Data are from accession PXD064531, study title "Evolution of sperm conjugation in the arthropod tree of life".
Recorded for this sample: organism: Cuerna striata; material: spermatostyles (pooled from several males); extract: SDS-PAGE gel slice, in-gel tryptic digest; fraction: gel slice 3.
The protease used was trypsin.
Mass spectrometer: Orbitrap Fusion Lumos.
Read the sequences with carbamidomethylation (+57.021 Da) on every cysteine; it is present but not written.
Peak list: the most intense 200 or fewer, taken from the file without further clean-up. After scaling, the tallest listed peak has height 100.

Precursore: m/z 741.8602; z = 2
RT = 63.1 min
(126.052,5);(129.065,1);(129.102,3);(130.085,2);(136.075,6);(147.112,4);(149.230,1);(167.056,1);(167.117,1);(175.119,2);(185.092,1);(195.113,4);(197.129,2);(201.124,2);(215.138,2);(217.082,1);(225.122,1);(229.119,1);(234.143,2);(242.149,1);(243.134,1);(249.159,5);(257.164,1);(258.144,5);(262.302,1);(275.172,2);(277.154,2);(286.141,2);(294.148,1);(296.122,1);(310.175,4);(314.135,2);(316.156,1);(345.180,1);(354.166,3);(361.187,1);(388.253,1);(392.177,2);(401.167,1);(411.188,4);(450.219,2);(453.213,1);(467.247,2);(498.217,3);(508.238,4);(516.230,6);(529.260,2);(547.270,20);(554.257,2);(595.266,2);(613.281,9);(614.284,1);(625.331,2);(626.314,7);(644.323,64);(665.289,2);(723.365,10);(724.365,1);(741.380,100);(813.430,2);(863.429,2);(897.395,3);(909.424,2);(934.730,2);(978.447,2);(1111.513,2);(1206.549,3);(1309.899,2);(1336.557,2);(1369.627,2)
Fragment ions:
m/z 129.102: y1-H2O
m/z 130.085: y1-NH3
m/z 136.075: immonium Y
m/z 147.112: y1
m/z 249.159: a2
m/z 277.154: b2
m/z 310.175: y2
m/z 392.177: b3
m/z 595.266: y10-NH3²⁺
m/z 625.331: y5
m/z 863.429: y7
m/z 978.447: y8
m/z 1206.549: y10
m/z 1369.627: y11
Best match: LYDLDTHTVDYK (high, 99%)
Elemental formula: C67H99N15O23; Precursor mass error: +1.4 ppm; Bonds covered: 8 of 11; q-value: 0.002; Precursor neutral mass: 1481.706 Da; Order taken from the database: T6-H7, T8-D10